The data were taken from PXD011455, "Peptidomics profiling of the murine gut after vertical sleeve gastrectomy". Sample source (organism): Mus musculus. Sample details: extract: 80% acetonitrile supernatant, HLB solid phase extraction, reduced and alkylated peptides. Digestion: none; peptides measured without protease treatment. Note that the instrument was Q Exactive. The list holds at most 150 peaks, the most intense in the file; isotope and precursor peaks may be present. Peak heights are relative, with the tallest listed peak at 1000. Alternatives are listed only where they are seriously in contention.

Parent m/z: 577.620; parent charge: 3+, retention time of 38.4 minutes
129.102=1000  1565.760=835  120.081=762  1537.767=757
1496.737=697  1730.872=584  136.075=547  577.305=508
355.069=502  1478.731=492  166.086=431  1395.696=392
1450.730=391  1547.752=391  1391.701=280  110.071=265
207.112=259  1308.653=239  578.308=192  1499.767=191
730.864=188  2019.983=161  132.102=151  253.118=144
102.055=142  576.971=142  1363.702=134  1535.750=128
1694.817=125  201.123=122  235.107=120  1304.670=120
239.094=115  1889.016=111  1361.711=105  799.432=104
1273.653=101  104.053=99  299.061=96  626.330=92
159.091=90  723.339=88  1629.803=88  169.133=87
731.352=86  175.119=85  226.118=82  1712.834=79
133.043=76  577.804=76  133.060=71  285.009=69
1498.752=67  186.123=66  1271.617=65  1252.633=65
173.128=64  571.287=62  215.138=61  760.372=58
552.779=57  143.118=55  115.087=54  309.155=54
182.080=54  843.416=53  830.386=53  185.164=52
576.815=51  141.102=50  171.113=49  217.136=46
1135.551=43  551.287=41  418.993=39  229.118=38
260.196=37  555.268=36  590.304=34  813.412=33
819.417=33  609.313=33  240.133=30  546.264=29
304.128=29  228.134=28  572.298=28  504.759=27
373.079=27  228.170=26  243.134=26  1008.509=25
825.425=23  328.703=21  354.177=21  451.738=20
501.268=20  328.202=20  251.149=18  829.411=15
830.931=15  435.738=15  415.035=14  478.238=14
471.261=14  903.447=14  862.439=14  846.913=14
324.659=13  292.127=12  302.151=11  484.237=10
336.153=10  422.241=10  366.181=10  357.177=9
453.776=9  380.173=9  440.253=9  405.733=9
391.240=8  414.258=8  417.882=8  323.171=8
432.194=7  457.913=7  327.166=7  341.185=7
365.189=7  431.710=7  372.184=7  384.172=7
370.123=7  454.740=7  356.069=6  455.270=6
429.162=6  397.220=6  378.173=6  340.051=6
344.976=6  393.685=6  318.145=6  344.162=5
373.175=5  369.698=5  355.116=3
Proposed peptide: SRSFTSGPGARISSSSF, probability 99%
Mods: none
Calculated monoisotopic mass: 1729.8384 Da
Share of listed intensity explained: 35%
Species: Mus musculus
Neutral mass: 1729.838 Da
Order not fixed by the main ion series: S1-F4, T5-G7, P8-R11, I12-S13
Annotation: b16+ (1565.760), F immonium (120.081), a16+ (1537.767), b15+ (1478.731), y1+ (166.086), a15+ (1450.730), b16-H2O+ (1547.752), b14+ (1391.701), b15-H2O++ (730.864), y2+ (253.118), a14+ (1363.702), y2-H2O+ (235.107), b13+ (1304.670), b7+ (723.339), b15-NH3++ (731.352), int. PGA (226.118), b11++ (552.779), y10++ (504.759), y10+ (1008.509), b4+ (478.238), b6-H2O++ (324.659), int. SFT (336.153), int. SFT-H2O (318.145)